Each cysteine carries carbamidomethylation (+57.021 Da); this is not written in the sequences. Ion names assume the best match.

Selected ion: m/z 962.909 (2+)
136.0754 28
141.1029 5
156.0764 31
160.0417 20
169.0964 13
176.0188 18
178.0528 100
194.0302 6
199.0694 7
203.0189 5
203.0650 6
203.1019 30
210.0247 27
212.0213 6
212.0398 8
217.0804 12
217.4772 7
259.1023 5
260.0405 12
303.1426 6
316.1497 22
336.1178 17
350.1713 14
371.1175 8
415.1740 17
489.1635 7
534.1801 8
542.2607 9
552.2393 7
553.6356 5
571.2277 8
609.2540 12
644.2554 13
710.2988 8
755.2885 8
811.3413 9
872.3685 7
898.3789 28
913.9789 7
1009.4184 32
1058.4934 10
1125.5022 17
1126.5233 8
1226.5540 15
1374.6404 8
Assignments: y1 (156.0764), y3 (415.1740), y5 (609.2540), y6 (710.2988), y7 (811.3413), y8 (898.3789), y10 (1125.5022), y11 (1226.5540), b3 (336.1178), y16-H2O^2 (872.3685), b5-H2O (534.1801), b9-H2O (1009.4184), immonium Y (136.0754)
Assignment: YGDSEFTVQSTTGHCVH
Confidence: 99%
Elemental formula: C81H117N23O30S
Theoretical neutral mass: 1923.8057 Da
Bonds covered: 9 of 16
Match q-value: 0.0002
Protein match: Heterogeneous nuclear ribonucleoprotein F (Hnrnpf, Q9Z2X1)
Observed mass: 1923.803 Da
Termini: one end was not made by the enzyme
Residues the ladder does not order: Y1-D3, S4-F6, V8-Q9, G13-H14, C15-V16

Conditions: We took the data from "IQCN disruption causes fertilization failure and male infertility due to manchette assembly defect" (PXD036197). The sample material stems from Mus musculus. Sample conditions: strain: C57BL/6J; material: testis; time: 8 weeks of age; extract: calmodulin immunoprecipitation eluate. Digested with trypsin. Tandem mass spectra were obtained on Q Exactive HF. The peak lists were processed by MaxQuant, which moves fragments of known charge to their 1+ m/z.